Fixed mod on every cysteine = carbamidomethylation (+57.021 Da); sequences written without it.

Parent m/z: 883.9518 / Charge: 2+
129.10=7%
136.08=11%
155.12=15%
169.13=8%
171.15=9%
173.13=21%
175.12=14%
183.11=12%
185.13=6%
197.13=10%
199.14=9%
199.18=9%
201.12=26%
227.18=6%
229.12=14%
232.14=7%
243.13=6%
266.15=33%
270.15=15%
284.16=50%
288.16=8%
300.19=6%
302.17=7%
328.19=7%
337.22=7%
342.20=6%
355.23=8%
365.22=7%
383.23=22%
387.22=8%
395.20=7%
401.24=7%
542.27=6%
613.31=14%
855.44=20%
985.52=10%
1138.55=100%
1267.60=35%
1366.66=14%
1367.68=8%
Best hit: LSTVVEPADLEAFYGR
Conf.: 0.99
Modified residues: none | Calculated monoisotopic mass: 1765.8887 Da | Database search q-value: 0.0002 | Protein's organism: Sordaria macrospora | Observed mass: 1765.889 Da | Stretches of unproven order: L1-S2, P7-D9, L10-E11
Annotated peaks: 136.08 is imm(Y); 171.15 is VV-CO internal; 173.13 is a(2); 175.12 is y(1); 183.11 is b(2)-H2O; 199.14 is VV internal; 201.12 is b(2); 229.12 is VE internal; 232.14 is y(2); 243.13 is LE internal; 270.15 is STV-H2O internal; 284.16 is b(3)-H2O; 288.16 is STV internal; 300.19 is TVV internal; 302.17 is b(3); 328.19 is VVE internal; 383.23 is b(4)-H2O; 387.22 is STVV internal; 395.20 is y(3); 401.24 is b(4); 542.27 is y(4); 613.31 is y(5); 855.44 is y(7); 1138.55 is y(10); 1267.60 is y(11); 1366.66 is y(12)

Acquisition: Organism(s): Sordaria macrospora. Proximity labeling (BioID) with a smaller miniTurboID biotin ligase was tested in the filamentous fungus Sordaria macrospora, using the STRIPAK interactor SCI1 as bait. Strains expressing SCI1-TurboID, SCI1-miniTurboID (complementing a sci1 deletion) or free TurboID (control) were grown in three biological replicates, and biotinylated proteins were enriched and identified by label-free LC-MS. Mycelium grown 3 days in BMM, biotin pulse; lysis, Strep-Tactin affinity capture of biotinylated proteins, SDS-PAGE, in-gel trypsin digestion, C18 StageTips; nanoLC C18 on Q Exactive HF, data-dependent top10 HCD; MaxQuant LFQ. The digest was prepared with trypsin. The experiment used Q Exactive HF as its mass spectrometer. Note that fragments of known charge are reported as if singly charged.